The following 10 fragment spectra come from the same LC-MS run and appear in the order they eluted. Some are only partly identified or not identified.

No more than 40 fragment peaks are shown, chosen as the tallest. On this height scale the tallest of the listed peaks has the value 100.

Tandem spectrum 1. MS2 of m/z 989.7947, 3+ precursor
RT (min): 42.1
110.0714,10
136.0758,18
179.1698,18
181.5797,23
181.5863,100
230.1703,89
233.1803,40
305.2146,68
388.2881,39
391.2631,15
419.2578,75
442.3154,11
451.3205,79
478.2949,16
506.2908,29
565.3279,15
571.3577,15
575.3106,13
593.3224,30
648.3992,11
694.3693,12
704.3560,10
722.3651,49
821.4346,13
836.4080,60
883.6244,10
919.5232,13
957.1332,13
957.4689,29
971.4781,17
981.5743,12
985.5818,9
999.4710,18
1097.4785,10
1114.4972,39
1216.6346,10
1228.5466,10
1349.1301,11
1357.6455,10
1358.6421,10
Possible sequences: {"(+304.21)-NSSENYDNGS(+79.97)GSDDEEK(+304.21)K(+304.21)": "likely", "(+304.21)-NSSENYDNGSGS(+79.97)DDEEK(+304.21)K(+304.21)": "long shot"}
Annotation, assuming the first:
ion	m/z
immonium Y	136.0758
tag ion	305.2146
a1+	391.2631
b1+	419.2578
y2++	442.3154
y1+	451.3205
a2+	478.2949
b2+	506.2908
a3+	565.3279
y4++	571.3577
b3-H2O+	575.3106
b3+	593.3224
a4+	694.3693
b4-H2O+	704.3560
b4+	722.3651
y10-H3PO4++	821.4346
b5+	836.4080
y2+	883.6244
parent-H3PO4+++	957.1332
parent-H3PO4+++ isotope	957.4689
a6+	971.4781
b6+	999.4710
b7-NH3+	1097.4785
b7+	1114.4972
b8+	1228.5466

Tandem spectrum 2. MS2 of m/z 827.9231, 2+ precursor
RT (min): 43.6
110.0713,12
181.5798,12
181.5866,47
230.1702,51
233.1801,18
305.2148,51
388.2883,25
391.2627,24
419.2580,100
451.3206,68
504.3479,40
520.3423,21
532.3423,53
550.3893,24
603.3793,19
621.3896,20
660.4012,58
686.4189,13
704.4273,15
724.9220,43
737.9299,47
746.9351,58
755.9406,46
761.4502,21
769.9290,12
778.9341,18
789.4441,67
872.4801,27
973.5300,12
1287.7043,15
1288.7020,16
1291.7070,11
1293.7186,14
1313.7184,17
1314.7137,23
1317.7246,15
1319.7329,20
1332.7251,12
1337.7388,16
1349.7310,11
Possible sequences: {"(+304.21)-NIQEM(+15.99)TS(+79.97)K(+304.21)": "very likely", "(+304.21)-NIQEM(+15.99)T(+79.97)SK(+304.21)": "long shot"}
Chemical formula: C54[13C]14H118N13[15N]4O25PS
Matched intensity: 49%
Annotation, assuming the first:
ion	m/z
tag ion	305.2148
a1+	391.2627
b1+	419.2580
y1+	451.3206
a2+	504.3479
y2-H3PO4+	520.3423
b2+	532.3423
y3-H3PO4+	621.3896
b3+	660.4012
a4+	761.4502
parent-H3PO4++	778.9341
b4+	789.4441
b5-CH4SO+	872.4801
b6-CH4SO+	973.5300

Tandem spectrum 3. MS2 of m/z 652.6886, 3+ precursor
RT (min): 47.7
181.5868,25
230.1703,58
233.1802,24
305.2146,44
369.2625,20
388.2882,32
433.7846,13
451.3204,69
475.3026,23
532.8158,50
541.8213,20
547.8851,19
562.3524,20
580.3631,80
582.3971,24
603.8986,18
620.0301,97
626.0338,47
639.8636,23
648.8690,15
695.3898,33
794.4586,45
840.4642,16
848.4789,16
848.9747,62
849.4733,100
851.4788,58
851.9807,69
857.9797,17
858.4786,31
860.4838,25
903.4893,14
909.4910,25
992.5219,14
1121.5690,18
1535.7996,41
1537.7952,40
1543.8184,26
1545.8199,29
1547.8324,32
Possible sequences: {"(+304.21)-K(+304.21)ET(+79.97)DVDEK(+304.21)": "near certain"}
Chemical formula: C63[13C]21H142N13[15N]6O30P
Matched intensity: 40%
Annotation:
ion	m/z
tag ion	305.2146
b1++	369.2625
b2++	433.7846
y1+	451.3204
b3-H3PO4++	475.3026
b4-H3PO4++	532.8158
y2-H2O+	562.3524
y2+	580.3631
parent-H3PO4+++	620.0301
b6-H3PO4++	639.8636
y3+	695.3898
y4+	794.4586
y5+	909.4910
y6-H3PO4+	992.5219
y7-H3PO4+	1121.5690

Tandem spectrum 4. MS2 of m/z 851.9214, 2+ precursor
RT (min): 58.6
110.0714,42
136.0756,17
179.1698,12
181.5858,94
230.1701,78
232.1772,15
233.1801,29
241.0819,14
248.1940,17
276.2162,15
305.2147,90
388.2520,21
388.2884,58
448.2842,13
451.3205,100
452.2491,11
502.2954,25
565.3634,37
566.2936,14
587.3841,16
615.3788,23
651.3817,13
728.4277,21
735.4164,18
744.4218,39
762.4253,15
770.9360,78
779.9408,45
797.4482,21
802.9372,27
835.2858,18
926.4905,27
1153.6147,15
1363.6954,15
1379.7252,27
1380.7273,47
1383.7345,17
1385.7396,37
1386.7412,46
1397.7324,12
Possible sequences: {"(+304.21)-M(+15.99)NIES(+79.97)YNK(+304.21)": "near certain"}
Chemical formula: C58[13C]14H118N13[15N]4O25PS
Matched intensity: 37%
Annotation:
ion	m/z
immonium Y	136.0756
tag ion	305.2147
y1+	451.3205
b1+	452.2491
b2-CH4SO+	502.2954
y2+	565.3634
b2+	566.2936
b3-CH4SO+	615.3788
a3+	651.3817
y3+	728.4277
b4-CH4SO+	744.4218
y4-H3PO4+	797.4482
parent-H3PO4++	802.9372
y5-H3PO4+	926.4905
y7-H3PO4+	1153.6147

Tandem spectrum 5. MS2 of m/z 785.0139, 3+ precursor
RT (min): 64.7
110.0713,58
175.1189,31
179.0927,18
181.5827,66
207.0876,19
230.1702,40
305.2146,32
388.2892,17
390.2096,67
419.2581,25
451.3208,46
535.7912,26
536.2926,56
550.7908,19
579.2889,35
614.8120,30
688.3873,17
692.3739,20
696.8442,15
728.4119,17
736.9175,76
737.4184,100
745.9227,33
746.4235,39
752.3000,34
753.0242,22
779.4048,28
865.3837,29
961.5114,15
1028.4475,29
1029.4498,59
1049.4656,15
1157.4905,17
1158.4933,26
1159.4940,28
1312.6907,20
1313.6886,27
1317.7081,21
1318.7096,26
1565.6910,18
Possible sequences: {"(+304.21)-NC(+57.02)LSIS(+79.97)HEYISC(+57.02)DQSR": "very likely"}
Chemical formula: C87[13C]7H151N26[15N]2O36PS2
Matched intensity: 32%
Annotation:
ion	m/z
immonium H	110.0713
y1+	175.1189
tag ion	305.2146
y3+	390.2096
b1+	419.2581
b2+	579.2889
b3+	692.3739
y6+	752.3000
b4+	779.4048
y7+	865.3837
b6-H3PO4+	961.5114
y8+	1028.4475
y9+	1157.4905

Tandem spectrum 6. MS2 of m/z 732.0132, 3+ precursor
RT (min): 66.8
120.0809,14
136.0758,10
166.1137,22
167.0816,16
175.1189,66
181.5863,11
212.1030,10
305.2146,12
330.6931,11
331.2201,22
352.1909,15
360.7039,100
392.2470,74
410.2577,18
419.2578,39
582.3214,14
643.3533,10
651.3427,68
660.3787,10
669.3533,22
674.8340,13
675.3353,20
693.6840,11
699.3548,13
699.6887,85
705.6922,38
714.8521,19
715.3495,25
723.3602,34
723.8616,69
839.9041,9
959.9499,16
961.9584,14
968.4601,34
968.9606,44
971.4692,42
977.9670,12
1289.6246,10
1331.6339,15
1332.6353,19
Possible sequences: {"(+304.21)-NYS(+79.97)PPNFSNESIERR": "near certain"}
Chemical formula: C85[13C]7H142N25[15N]2O33P
Matched intensity: 41%
Annotation:
ion	m/z
immonium F	120.0809
immonium Y	136.0758
y2++	166.1137
y1+	175.1189
tag ion	305.2146
y5++	330.6931
y2+	331.2201
b1+	419.2578
b2+	582.3214
y5-NH3+	643.3533
b3-H3PO4+	651.3427
y5+	660.3787
y11++	674.8340
y11++ isotope	675.3353
parent-H3PO4+++	699.3548
y12-NH3++	714.8521
y12-NH3++ isotope	715.3495
y12++	723.3602
y11-NH3+	1331.6339
y11-NH3+ isotope	1332.6353

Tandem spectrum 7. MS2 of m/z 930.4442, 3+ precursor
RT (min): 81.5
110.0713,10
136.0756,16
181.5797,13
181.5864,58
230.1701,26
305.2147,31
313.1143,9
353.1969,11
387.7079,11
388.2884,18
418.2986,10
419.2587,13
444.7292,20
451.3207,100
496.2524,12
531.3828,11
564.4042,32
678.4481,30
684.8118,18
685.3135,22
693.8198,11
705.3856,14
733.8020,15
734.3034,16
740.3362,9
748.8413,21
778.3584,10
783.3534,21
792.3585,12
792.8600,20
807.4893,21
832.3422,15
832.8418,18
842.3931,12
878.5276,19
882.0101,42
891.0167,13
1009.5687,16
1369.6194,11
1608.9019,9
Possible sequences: {"(+304.21)-REDS(+79.97)NMYADQSVMAENIK(+304.21)": "near certain"}
Chemical formula: C101[13C]14H188N27[15N]4O42PS2
Matched intensity: 60%
Annotation:
ion	m/z
immonium Y	136.0756
tag ion	305.2147
b3++	353.1969
b4-H3PO4++	387.7079
b5-H3PO4++	444.7292
y1+	451.3207
y2+	564.4042
y3+	678.4481
b9-H3PO4++	684.8118
b9-H3PO4++ isotope	685.3135
b3+	705.3856
b9++	733.8020
b9++ isotope	734.3034
b10-H3PO4++	748.8413
b11-H3PO4++	792.3585
b11-H3PO4++ isotope	792.8600
y4+	807.4893
b11-H2O++	832.3422
b11-NH3++	832.8418
y5+	878.5276
y6+	1009.5687

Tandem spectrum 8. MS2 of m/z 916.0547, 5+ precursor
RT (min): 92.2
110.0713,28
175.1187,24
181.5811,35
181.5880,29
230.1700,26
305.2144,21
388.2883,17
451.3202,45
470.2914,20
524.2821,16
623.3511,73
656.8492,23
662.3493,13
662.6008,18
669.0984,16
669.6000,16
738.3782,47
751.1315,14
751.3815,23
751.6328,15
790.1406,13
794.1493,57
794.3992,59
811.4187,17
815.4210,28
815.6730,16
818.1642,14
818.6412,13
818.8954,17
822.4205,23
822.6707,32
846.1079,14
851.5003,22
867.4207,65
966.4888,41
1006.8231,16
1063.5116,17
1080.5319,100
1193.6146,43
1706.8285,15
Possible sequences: {"(+304.21)-K(+304.21)SDEEDNES(+79.97)VK(+304.21)HENHVNDGNLLNVEDVYSVR": "very likely"}
Chemical formula: C172[13C]21H307N48[15N]6O71P
Matched intensity: 47%
Annotation:
ion	m/z
immonium H	110.0713
y1+	175.1187
tag ion	305.2144
b3++	470.2914
y4+	524.2821
y5+	623.3511
b6++	656.8492
y6+	738.3782
y7+	867.4207
y8+	966.4888
y9-NH3+	1063.5116
y9+	1080.5319
y10+	1193.6146
y15+	1706.8285

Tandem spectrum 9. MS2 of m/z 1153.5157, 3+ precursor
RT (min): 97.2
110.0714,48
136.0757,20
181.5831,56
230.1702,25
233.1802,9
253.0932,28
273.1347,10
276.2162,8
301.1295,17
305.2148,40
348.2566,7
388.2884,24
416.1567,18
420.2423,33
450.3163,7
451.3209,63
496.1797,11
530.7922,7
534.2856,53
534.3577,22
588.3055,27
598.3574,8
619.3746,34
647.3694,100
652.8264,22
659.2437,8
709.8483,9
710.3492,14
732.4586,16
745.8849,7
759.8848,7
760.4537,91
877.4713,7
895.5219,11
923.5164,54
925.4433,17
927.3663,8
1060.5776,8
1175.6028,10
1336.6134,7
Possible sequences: {"(+304.21)-DNLIYHDENVS(+79.97)FDIDDNNDNNM(+15.99)K(+304.21)": "near certain"}
Chemical formula: C130[13C]14H219N34[15N]4O56PS
Matched intensity: 80%
Annotation:
ion	m/z
immonium H	110.0714
immonium Y	136.0757
int. HD	253.0932
int. YH-CO	273.1347
int. YH	301.1295
tag ion	305.2148
int. YHD	416.1567
b1+	420.2423
y1+	451.3209
int. HDEN	496.1797
b6++	530.7922
b2+	534.2856
y2-CH4SO+	534.3577
b7++	588.3055
y2+	598.3574
a3+	619.3746
b3+	647.3694
b8++	652.8264
b9++	709.8483
b9++ isotope	710.3492
a4+	732.4586
b4+	760.4537
y5-CH4SO+	877.4713
a5+	895.5219
b5+	923.5164
b6+	1060.5776
b7+	1175.6028

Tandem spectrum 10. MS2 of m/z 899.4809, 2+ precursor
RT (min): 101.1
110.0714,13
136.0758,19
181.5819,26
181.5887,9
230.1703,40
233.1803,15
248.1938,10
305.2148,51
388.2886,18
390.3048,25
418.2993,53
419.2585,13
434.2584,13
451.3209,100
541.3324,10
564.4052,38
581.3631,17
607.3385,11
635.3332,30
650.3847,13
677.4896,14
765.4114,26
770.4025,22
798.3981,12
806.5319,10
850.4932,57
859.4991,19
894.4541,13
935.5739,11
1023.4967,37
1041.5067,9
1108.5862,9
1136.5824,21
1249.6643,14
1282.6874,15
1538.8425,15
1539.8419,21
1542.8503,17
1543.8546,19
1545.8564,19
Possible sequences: {"(+304.21)-LYS(+79.97)DEEIIK(+304.21)": "near certain"}
Chemical formula: C66[13C]14H131N12[15N]4O27P
Matched intensity: 59%
Annotation:
ion	m/z
immonium Y	136.0758
tag ion	305.2148
a1+	390.3048
b1+	418.2993
y1+	451.3209
y2+	564.4052
b2+	581.3631
b3-H3PO4+	650.3847
y3+	677.4896
b4-H3PO4+	765.4114
y4+	806.5319
parent-H3PO4++	850.4932
b5-H3PO4+	894.4541
y5+	935.5739
b6-H3PO4+	1023.4967
b7-H3PO4+	1136.5824
b8-H3PO4+	1249.6643
y8-H3PO4+	1282.6874

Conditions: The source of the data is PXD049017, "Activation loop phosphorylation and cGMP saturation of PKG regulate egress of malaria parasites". Organism(s): Plasmodium falciparum 3D7. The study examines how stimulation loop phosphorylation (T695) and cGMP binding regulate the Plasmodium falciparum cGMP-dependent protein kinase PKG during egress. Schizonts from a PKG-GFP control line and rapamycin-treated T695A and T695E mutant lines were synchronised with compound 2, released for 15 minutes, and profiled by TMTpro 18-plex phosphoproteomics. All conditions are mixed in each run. Sample details: strain: 3D7; material: schizonts; treatment: compound 2 for 2 h then washout for 15 min; extract: phosphopeptides (SMOAC TiO2 and Fe-NTA), high pH reversed-phase fraction; tmt mix: PKG-GFP control, pkg T695A and pkg T695E lines (rapamycin treated), 3 biological x 2 technical replicates; fraction: 4. Protein digestion was performed with trypsin. Recorded with HCD fragmentation (instrument: Orbitrap Eclipse).